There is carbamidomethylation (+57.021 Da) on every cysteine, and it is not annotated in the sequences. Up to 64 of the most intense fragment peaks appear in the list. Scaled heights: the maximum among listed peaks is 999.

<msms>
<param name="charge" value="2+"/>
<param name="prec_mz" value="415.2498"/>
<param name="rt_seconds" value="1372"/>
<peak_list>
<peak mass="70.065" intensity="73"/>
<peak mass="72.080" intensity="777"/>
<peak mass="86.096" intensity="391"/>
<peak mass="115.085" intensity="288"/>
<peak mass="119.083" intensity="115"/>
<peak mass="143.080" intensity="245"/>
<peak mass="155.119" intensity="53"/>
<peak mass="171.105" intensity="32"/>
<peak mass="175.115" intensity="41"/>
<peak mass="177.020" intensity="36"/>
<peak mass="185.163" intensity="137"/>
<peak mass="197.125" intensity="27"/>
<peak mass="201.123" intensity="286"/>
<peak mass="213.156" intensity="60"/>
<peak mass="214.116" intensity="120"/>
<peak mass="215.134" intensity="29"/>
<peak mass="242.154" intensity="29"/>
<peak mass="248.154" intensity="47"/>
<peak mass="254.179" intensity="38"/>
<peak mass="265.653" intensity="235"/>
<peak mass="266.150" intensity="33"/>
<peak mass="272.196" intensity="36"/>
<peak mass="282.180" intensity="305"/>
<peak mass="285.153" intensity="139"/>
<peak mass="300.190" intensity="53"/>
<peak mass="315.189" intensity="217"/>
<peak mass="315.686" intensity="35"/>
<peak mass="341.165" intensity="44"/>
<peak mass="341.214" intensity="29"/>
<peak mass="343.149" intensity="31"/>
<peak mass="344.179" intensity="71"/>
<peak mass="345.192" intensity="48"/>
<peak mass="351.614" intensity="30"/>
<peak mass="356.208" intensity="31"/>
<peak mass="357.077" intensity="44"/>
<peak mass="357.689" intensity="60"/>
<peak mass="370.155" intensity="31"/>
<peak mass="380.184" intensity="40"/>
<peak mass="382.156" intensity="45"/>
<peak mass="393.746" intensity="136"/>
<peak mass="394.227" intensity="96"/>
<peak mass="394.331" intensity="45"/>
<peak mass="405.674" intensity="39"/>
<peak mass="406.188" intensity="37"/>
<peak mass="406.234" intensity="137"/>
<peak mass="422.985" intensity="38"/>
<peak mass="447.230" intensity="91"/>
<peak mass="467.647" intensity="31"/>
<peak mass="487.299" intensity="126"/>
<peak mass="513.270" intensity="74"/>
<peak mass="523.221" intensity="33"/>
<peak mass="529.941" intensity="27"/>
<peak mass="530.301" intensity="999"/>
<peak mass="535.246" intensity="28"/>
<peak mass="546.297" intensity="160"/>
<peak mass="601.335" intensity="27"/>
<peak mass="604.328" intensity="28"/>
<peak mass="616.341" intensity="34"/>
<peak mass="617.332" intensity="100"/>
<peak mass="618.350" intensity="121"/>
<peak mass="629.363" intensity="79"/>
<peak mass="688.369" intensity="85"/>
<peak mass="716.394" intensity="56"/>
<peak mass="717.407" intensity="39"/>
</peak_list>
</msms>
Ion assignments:
| m/z | ion |
|---|---|
| 70.065 | imm P |
| 72.080 | imm V |
| 86.096 | imm L/I |
| 175.115 | y1 |
| 201.123 | b2 |
| 265.653 | y4++ |
| 272.196 | a3 |
| 282.180 | b3-H2O |
| 300.190 | b3 |
| 315.189 | y5++ |
| 406.234 | parent-H2O++ |
| 513.270 | y4-NH3 |
| 530.301 | y4 |
| 629.363 | y5 |
| 716.394 | y6 |
Suggested sequence: LSVPK[Carbamyl]SR
Estimated confidence: moderate, 75%
Neutral mass: 828.485 Da

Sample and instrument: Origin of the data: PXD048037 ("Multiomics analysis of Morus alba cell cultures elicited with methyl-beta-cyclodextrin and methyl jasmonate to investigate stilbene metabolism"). The analysed material came from Morus alba. Sample details: material: suspension culture cells; extract: total protein, phenol extraction, tryptic digest. The peptides result from digestion with trypsin. MS/MS on 6550 iFunnel Q-TOF LC/MS, fragmentation by CID.